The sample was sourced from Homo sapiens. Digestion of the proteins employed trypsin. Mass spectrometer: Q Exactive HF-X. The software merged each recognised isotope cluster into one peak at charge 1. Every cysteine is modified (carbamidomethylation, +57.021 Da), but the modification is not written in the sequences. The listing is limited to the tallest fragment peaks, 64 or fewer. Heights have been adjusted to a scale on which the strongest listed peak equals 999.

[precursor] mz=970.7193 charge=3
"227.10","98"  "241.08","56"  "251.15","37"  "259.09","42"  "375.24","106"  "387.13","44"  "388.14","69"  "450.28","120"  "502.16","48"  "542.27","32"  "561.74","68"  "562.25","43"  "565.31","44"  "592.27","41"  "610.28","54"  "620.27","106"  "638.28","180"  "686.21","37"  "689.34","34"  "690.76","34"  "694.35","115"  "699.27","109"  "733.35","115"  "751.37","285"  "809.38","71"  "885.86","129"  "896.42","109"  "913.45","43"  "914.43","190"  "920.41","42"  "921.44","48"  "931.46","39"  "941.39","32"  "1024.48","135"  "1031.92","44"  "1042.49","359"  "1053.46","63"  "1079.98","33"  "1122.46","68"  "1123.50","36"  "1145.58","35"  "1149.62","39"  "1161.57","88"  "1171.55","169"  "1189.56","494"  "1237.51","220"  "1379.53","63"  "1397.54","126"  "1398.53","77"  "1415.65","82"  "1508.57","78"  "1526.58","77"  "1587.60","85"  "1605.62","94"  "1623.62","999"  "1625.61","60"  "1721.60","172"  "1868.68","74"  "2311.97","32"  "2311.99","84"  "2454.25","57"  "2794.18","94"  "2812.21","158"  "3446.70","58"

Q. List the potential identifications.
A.
1. EEEIHIYQFPECDS(+79.97)DEDEDFKR	99%

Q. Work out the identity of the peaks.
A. int PE (227.10), b2-H2O (241.08), int IH (251.15), b2 (259.09), int PEC (387.13), b3 (388.14), y3 (450.28), int PECD (502.16), int HIYQ (542.27), y9-H3PO4 2+ (561.74), y4 (565.31), a5 (610.28), b5-H2O (620.27), b5 (638.28), y5 (694.35), y11-H3PO4 2+ (699.27), b6-H2O (733.35), b6 (751.37), y6 (809.38), y14-H3PO4 2+ (885.86), b7-H2O (896.42), b7 (914.43), y7-H2O (920.41), b8-H2O (1024.48), b8 (1042.49), y8 (1053.46), y9-H3PO4 (1122.46), a9 (1161.57), b9-H2O (1171.55), b9 (1189.56), y10-H3PO4 (1237.51), y11-H3PO4 (1397.54), b11 (1415.65), y12-H3PO4 (1526.58), y13-H3PO4 (1623.62), y13 (1721.60), y14 (1868.68), y18-H3PO4 (2311.97)

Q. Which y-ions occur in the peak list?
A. y3, y4, y5, y6, y8, y13 and y14.

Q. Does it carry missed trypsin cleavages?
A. The enzyme failed to cut after K21, giving a count of 1.